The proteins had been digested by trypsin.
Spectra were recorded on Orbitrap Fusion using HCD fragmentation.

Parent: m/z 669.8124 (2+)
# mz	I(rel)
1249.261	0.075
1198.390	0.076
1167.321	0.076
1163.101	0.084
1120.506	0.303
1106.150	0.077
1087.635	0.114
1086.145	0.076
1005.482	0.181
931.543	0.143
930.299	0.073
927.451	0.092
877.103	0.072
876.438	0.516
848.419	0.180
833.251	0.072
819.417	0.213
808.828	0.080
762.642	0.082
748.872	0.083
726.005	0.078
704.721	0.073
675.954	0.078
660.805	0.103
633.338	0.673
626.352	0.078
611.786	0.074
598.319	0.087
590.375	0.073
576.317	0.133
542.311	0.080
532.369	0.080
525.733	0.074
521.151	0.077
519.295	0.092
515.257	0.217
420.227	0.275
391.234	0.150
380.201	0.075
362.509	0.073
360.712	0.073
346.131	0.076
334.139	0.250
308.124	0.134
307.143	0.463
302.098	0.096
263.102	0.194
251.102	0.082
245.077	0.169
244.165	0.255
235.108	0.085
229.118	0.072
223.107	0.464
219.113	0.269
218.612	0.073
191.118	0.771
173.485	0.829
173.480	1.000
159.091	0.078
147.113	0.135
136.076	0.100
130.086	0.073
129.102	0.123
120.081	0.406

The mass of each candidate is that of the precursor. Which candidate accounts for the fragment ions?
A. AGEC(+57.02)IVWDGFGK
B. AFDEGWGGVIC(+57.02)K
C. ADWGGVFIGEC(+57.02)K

AFDEGWGGVIC(+57.02)K, candidate B. Series b and y, matched ions: 1 for A, 12 for B and 2 for C.

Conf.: 99%
Labelled peaks:
  120.081 immonium F
  129.102 y1-H2O
  130.086 y1-NH3
  147.113 y1
  159.091 immonium W
  191.118 a2
  219.113 b2
  235.108 internal FD-CO
  245.077 internal DE
  263.102 internal FD
  302.098 internal DEG
  307.143 y2
  334.139 b3
  420.227 y3
  519.295 y4
  576.317 y5
  633.338 y6
  660.805 parent-H2O++
  819.417 y7
  876.438 y8
  1005.482 y9
  1120.506 y10